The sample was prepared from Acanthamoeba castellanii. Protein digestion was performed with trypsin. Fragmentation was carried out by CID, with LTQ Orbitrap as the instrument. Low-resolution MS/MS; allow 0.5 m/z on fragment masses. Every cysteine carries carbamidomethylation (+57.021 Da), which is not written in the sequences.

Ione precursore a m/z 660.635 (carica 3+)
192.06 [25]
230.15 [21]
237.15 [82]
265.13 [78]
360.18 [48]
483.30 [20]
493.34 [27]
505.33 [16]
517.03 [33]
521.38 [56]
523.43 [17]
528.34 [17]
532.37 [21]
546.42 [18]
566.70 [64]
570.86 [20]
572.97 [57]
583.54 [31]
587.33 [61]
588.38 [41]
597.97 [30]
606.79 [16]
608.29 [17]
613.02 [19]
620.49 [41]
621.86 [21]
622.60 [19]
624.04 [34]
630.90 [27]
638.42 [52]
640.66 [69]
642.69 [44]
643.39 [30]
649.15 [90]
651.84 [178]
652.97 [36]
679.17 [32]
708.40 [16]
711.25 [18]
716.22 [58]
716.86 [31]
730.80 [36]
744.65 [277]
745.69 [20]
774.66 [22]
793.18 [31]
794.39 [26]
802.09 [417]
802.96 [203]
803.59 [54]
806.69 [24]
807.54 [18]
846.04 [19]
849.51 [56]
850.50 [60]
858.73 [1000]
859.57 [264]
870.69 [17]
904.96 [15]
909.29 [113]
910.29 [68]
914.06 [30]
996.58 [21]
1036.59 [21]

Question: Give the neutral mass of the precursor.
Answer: M = (m/z − 1.00728) × 3 = 1978.883 Da.

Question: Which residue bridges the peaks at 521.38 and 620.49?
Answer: Between the peaks lies a gap of 99.11, matching valine (V), for which the residue mass is 99.07.

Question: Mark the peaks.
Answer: a2 at 237.15, b2 at 265.13, b4 at 493.34, y4 at 521.38, b5-18 at 532.37, y9^2+ at 587.33, y5 at 620.49, y12^2+ at 716.22, y13^2+ at 744.65, y14^2+ at 802.09, y6 at 806.69, y15^2+ at 858.73, y16^2+ at 909.29, y8 at 1036.59

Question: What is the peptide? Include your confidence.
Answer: YTIDGEGAHTEWVSCVR
Assignment confidence: 0.99

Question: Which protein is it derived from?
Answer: Guanine nucleotide-binding protein beta subunit, putative (ACA1_199990, L8H4P8), residues 140 to 156.